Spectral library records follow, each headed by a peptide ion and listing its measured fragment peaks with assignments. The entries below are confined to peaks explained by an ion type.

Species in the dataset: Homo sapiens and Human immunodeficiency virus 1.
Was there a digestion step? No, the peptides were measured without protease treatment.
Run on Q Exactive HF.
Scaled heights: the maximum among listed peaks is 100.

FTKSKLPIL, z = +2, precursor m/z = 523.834
74.0602 / 2 "immonium T" | 84.0809 / 100 "immonium K-NH3" | 86.0966 / 53 "immonium L/I" | 101.1074 / 6 "immonium K" |
120.0808 / 25 "immonium F" | 132.1019 / 19 "y(1)" | 221.1285 / 15 "a(2)" | 249.1234 / 8 "b(2)" |
342.2386 / 9 "y(3)" | 399.7759 / 4 "y(7)++" | 455.3224 / 2 "y(4)" | 458.2851 / 7 "b(8)++" |
574.3351 / 3 "b(5)-H2O" | 592.3453 / 3 "b(5)" | 670.4507 / 7 "y(6)" | 687.4189 / 15 "b(6)-H2O" |
705.4288 / 8 "b(6)" | 798.5438 / 9 "y(7)" | 802.4810 / 14 "b(7)" | 897.5516 / 9 "b(8)-H2O" |
899.5930 / 10 "y(8)"
P(correct): 0.99

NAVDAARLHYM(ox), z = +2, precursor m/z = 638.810
102.0551 / 17 "y(1)-CH4SO" | 110.0715 / 100 "immonium H" | 136.0761 / 26 "immonium Y" | 186.0876 / 27 "b(2)" |
268.1298 / 4 "b(3)-NH3" | 285.1563 / 14 "b(3)" | 329.1172 / 17 "y(2)" | 466.1768 / 4 "y(3)" |
811.4397 / 4 "b(8)" | 877.4382 / 10 "y(7)" | 920.5074 / 8 "a(9)" | 928.4642 / 9 "y(8)-CH4SO" |
948.5033 / 23 "b(9)" | 992.4634 / 14 "y(8)" | 1083.5712 / 5 "a(10)" | 1091.5312 / 18 "y(9)" |
1111.5659 / 5 "b(10)" | 1276.6117 / 40 "precursor"
P(correct): 0.99

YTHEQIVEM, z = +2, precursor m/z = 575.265
84.0438 / 3 "immonium E-H2O" | 86.0962 / 10 "immonium L/I" | 101.0708 / 4 "immonium Q" | 102.0546 / 2 "immonium E" |
104.0527 / 4 "immonium M" | 110.0709 / 6 "immonium H" | 136.0753 / 100 "immonium Y" | 150.0582 / 12 "y(1)" |
261.0896 / 16 "y(2)-H2O" | 265.1176 / 2 "b(2)" | 279.1004 / 2 "y(2)" | 402.1757 / 1 "b(3)" |
659.2769 / 5 "b(5)" | 744.3651 / 5 "a(6)" | 772.3595 / 7 "b(6)" | 871.4287 / 3 "b(7)"
P(correct): 0.99